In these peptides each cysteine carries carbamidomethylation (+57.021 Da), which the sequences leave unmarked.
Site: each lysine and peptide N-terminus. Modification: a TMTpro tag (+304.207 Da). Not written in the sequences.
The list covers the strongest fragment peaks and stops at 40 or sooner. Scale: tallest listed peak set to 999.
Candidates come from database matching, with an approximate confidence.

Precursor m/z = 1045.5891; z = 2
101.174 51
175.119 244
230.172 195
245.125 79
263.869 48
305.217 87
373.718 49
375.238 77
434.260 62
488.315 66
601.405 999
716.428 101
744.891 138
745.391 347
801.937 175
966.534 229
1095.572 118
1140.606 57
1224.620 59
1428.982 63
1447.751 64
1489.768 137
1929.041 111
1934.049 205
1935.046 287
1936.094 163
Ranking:
1. EKEESYDLILSR (confidence 99%)
Modified residues: only the fixed ones
Elemental formula: C80[13C]14H154N18[15N]4O30
Precursor mass error: +4.0 ppm
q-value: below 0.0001
Protein match: Glutathione S-transferase A4 (Gsta4, P24472)
Position in protein: 116-127
Observed mass: 2089.164 Da
Assigned peaks:
y1	175.119
y3	375.238
y4	488.315
y5	601.405
y6	716.428
y8	966.534
y9	1095.572
y10	1224.620
b1	434.260
b7	1489.768
b7^2	745.391
b8^2	801.937
y2-NH3	245.125
tag ion	305.217

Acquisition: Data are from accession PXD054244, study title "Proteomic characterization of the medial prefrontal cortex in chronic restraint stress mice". Material from Mus musculus was analysed. Sample conditions: material: medial prefrontal cortex. Cleavage enzyme: trypsin. The spectra were recorded on Orbitrap Fusion Lumos.